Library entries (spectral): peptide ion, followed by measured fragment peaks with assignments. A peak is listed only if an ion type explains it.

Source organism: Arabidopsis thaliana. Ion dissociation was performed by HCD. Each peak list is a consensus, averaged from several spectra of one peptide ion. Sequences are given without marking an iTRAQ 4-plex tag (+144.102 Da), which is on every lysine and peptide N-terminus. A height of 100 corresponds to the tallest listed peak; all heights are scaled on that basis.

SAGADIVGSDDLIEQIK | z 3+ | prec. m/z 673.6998
145.108 18 tag ion
232.141 5 b1
291.214 100 y1
318.094 6 internal SDD
360.199 5 b3
375.113 9 internal GSDD
404.298 25 y2
431.236 8 b4
515.333 8 y3-NH3
546.262 65 b5
643.391 8 y4-H2O
659.347 26 b6
661.400 11 y4
758.419 8 b7
774.485 4 y5
Reliability: 99%